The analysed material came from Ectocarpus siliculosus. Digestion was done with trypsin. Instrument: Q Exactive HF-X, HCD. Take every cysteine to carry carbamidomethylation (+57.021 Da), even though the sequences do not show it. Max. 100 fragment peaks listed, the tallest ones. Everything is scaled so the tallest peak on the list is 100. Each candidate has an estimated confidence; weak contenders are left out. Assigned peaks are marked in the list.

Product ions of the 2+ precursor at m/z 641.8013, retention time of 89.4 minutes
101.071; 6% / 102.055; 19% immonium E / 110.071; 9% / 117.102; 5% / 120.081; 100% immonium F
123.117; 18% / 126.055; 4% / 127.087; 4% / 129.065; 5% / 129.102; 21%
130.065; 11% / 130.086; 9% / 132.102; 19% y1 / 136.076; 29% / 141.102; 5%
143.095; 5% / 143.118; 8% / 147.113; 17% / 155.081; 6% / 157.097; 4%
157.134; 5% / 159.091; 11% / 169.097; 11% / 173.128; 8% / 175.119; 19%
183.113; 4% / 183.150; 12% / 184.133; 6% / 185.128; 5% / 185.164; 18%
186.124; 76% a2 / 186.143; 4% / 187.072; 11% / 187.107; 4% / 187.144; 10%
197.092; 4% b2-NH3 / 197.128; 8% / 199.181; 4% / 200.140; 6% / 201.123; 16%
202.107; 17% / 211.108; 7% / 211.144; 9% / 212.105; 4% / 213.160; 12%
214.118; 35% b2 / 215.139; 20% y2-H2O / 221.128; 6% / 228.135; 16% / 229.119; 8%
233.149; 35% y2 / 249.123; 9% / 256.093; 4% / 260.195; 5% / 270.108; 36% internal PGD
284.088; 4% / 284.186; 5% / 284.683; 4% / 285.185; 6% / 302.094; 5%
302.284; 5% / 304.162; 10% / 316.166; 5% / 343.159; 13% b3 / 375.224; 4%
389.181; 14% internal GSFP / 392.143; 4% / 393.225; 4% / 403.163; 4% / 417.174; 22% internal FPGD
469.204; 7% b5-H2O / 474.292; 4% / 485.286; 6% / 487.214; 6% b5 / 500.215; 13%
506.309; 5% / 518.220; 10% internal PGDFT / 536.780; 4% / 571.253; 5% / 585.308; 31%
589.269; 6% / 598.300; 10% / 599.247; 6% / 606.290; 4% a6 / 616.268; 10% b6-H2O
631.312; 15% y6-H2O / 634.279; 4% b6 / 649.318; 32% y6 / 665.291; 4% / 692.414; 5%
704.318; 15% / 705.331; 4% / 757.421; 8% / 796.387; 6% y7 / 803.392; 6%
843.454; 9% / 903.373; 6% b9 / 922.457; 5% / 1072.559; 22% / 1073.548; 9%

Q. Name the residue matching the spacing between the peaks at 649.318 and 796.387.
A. The gap equals 147.069 and corresponds to phenylalanine (F), which has a residue mass of 147.068.

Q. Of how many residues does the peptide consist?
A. 12 amino acid residues.

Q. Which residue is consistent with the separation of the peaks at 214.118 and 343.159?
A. With a residue mass of 129.043, glutamate (E) matches the gap of 129.041.

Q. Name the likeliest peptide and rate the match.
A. NVEGSFPGDFTL
Reliability: 99%

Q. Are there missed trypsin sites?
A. No, none.

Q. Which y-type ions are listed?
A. y1, y2, y6 and y7.

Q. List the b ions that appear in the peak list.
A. b2, b3, b5, b6 and b9.